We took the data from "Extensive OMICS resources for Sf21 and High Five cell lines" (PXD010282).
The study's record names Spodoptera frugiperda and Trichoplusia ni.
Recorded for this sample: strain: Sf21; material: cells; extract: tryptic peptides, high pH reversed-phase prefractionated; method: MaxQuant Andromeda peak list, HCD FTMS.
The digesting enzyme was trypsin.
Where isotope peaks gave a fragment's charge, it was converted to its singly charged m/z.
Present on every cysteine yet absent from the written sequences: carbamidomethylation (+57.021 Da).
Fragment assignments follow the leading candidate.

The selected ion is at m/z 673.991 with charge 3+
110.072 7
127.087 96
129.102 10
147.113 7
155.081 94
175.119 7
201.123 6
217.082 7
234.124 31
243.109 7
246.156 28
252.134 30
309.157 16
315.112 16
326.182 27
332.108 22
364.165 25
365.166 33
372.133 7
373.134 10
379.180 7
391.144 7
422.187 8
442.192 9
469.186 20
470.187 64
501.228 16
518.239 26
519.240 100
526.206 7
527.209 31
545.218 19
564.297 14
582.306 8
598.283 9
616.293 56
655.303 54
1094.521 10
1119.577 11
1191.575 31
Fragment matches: y1 at 175.119 | y2 at 246.156 | y10 at 1094.521 | y11 at 1191.575 | b2 at 217.082 | b3 at 332.108 | immonium H at 110.072
Best candidate: TDDLLAEAPPDHDVAVDAR (0.90)
Mods: none; Share of listed intensity explained: 11%; Bond coverage: 6 of 18; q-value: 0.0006; Precursor neutral mass: 2018.951 Da